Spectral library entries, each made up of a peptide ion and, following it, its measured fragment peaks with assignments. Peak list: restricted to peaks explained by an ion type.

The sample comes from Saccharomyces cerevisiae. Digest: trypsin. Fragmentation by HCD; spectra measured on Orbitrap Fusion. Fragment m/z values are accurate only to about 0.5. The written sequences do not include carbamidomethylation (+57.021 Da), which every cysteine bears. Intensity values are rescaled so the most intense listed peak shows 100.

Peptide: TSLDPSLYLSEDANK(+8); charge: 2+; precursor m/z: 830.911
* 136.13; 28 [imm Y]
* 161.06; 41 [a2]
* 171.06; 23 [b2-H2O]
* 189.05; 100 [b2]
* 252.07; 16 [y2-NH3]
* 269.03; 21 [y2]
* 284.11; 57 [b3-H2O]
* 340.11; 29 [y3]
* 399.06; 22 [b4-H2O]
* 417.14; 78 [b4]
* 418.17; 25 [b4 isotope]
* 455.15; 26 [y4]
* 584.34; 16 [y5]
* 622.64; 46 [y11++]
* 671.27; 42 [y6]
* 672.28; 17 [y6 isotope]
* 784.32; 51 [y7]
* 785.44; 24 [y7 isotope]
* 947.43; 76 [y8]
* 948.40; 46 [y8 isotope]
* 1060.45; 25 [y9]
* 1147.53; 20 [y10]
* 1244.46; 19 [y11]
* 1245.49; 16 [y11 isotope]
P(correct): 99%

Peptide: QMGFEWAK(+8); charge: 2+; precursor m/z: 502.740
* 120.09; 62 [imm F]
* 137.12; 50 [y1-H2O]
* 155.06; 36 [y1]
* 159.06; 14 [imm W]
* 226.13; 24 [y2]
* 232.10; 8 [a2]
* 242.04; 9 [b2-H2O]
* 243.09; 12 [b2-NH3]
* 298.99; 9 [b3-H2O]
* 344.68; 8 [y5++]
* 412.19; 22 [y3]
* 413.23; 5 [y3 isotope]
* 447.19; 6 [b4-NH3]
* 493.84; 100 [parent-H2O++]
* 523.20; 10 [y4-H2O]
* 541.25; 24 [y4]
* 542.14; 8 [y4 isotope]
* 575.19; 15 [b5-H2O]
* 688.27; 7 [y5]
* 745.34; 47 [y6]
* 746.31; 19 [y6 isotope]
* 761.28; 8 [b6-H2O]
* 832.27; 5 [b7-H2O]
* 850.45; 10 [b7]
* 876.40; 6 [y7]
P(correct): 99%

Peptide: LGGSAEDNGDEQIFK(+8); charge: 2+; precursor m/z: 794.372
* 120.04; 36 [imm F]
* 137.09; 53 [y1-H2O]
* 155.06; 70 [y1]
* 171.13; 46 [b2]
* 210.03; 62 [b3-H2O]
* 228.12; 40 [b3]
* 297.14; 30 [b4-H2O]
* 302.13; 100 [y2]
* 315.16; 29 [b4]
* 368.10; 19 [b5-H2O]
* 386.15; 25 [b5]
* 415.26; 35 [y3]
* 543.25; 33 [y4]
* 630.13; 24 [b7]
* 672.39; 48 [y5]
* 673.34; 24 [y5 isotope]
* 785.62; 52 [parent-H2O++]
* 787.42; 22 [y6]
* 844.44; 63 [y7]
* 845.40; 30 [y7 isotope]
* 958.39; 62 [y8]
* 959.39; 48 [y8 isotope]
* 1073.48; 99 [y9]
* 1074.44; 61 [y9 isotope]
P(correct): 99%

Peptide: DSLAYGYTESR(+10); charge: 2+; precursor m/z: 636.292
* 136.05; 26 [imm Y]
* 175.03; 8 [a2]
* 185.08; 25 [y1]
* 203.03; 19 [b2]
* 272.09; 18 [y2]
* 288.12; 8 [a3]
* 298.13; 63 [b3-H2O]
* 316.12; 38 [b3]
* 369.13; 7 [b4-H2O]
* 387.16; 26 [b4]
* 388.16; 7 [b4 isotope]
* 443.29; 6 [y7++]
* 484.13; 5 [y4-H2O]
* 502.28; 22 [y4]
* 665.21; 19 [y5]
* 666.24; 5 [y5 isotope]
* 722.30; 91 [y6]
* 723.23; 28 [y6 isotope]
* 885.36; 100 [y7]
* 886.34; 47 [y7 isotope]
* 956.35; 64 [y8]
* 957.40; 36 [y8 isotope]
P(correct): 99%

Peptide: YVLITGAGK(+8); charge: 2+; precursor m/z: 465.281
* 155.07; 15 [y1]
* 212.08; 11 [y2]
* 235.11; 100 [a2]
* 263.12; 27 [b2]
* 283.16; 9 [y3]
* 340.21; 14 [y4]
* 358.24; 5 [b3-H2O]
* 376.18; 6 [b3]
* 441.22; 30 [y5]
* 442.20; 8 [y5 isotope]
* 554.32; 17 [y6]
* 555.31; 8 [y6 isotope]
* 667.35; 48 [y7]
* 668.40; 24 [y7 isotope]
* 766.43; 6 [y8]
P(correct): 99%